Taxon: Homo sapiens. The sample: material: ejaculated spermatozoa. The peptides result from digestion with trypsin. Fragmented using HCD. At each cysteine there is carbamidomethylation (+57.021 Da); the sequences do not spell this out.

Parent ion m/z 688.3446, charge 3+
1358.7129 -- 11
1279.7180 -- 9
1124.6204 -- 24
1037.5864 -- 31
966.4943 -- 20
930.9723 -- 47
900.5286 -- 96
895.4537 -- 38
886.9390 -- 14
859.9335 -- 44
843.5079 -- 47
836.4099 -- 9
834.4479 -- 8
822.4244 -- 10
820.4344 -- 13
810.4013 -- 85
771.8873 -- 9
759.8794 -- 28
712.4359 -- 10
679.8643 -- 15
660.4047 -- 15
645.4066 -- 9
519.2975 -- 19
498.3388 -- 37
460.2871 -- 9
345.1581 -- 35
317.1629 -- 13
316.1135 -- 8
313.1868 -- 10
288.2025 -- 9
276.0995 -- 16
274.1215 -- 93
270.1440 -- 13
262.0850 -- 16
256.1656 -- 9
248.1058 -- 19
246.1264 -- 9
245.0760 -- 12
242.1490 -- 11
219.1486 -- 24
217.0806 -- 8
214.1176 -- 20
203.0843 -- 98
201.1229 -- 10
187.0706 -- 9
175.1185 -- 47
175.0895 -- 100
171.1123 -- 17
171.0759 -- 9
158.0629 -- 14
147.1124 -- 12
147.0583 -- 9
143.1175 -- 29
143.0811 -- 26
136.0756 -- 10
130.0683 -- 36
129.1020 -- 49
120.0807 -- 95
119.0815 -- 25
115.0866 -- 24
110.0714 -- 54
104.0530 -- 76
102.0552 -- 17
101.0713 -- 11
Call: MAAAVTCSFSHGPTFPIIR (0.99)
Formula: C92H143N25O25S2 | Calculated monoisotopic mass: 2062.0128 Da | Precursor mass error: -0.4 ppm | Share of listed intensity explained: 77% | Bonds covered: 15 of 18 | Protein: Neurotrypsin (PRSS12, P56730) | Precursor neutral mass: 2062.012 Da
Peak labels: 104.0530 [immonium M]; 110.0714 [immonium H]; 115.0866 [AA-CO internal]; 120.0807 [immonium F]; 143.0811 [AA internal]; 143.1175 [AV-CO internal]; 171.1123 [AV internal]; 175.0895 [a2]; 175.1185 [y1]; 201.1229 [VT internal]; 203.0843 [b2]; 214.1176 [AAA internal]; 242.1490 [AAV internal]; 246.1264 [a3]; 262.0850 [TC internal]; 274.1215 [b3]; 288.2025 [y2]; 313.1868 [AAAV internal]; 317.1629 [a4]; 345.1581 [b4]; 498.3388 [y4]; 519.2975 [y9^2+]; 645.4066 [y5]; 679.8643 [y12^2+]; 759.8794 [y13^2+]; 810.4013 [y14^2+]; 843.5079 [y7]; 859.9335 [y15^2+]; 886.9390 [y16-NH3^2+]; 895.4537 [y16^2+]; 900.5286 [y8]; 930.9723 [y17^2+]; 966.4943 [y18^2+]; 1037.5864 [y9]; 1124.6204 [y10]; 1358.7129 [y12]